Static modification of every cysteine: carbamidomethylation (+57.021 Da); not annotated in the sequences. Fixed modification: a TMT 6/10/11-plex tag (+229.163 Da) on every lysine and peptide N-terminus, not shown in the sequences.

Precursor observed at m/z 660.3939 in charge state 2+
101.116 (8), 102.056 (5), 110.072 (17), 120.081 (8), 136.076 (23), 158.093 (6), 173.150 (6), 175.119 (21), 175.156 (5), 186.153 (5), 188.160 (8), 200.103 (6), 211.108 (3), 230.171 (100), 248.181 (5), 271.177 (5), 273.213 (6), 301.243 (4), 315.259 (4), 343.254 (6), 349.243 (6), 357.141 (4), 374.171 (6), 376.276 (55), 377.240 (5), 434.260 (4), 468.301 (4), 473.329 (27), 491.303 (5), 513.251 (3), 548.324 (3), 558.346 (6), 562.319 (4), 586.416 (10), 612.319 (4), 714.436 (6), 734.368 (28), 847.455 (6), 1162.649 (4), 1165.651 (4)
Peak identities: 376.276 = y1 +K, 473.329 = y2 +P, 586.416 = y3 +L, 377.240 = b1 +F, 434.260 = b2 +G, 562.319 = b3 +Q, 734.368 = b5 +GD, 847.455 = b6 +L, 349.243 = a1, 120.081 = immonium F, 230.171 = whole tag
Peptide call: FGQGDLPK
How sure: confident, 99%
Mods: only the fixed ones | Chemical formula: C55[13C]8H100N12[15N]2O16 | Theoretical neutral mass: 1318.7651 Da | Mass error: +6.2 ppm | Explained intensity: 57% | Backbone bonds with an ion: 6 of 7 | Protein: E3 SUMO-protein ligase RanBP2 (Ranbp2, Q9ERU9) | Organism: Mus musculus | Observed mass: 1318.773 Da

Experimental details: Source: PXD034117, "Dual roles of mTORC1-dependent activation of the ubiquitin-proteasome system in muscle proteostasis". Species of origin: Mus musculus. Proteins were digested with trypsin. Measurements were performed with Q Exactive HF as the instrument.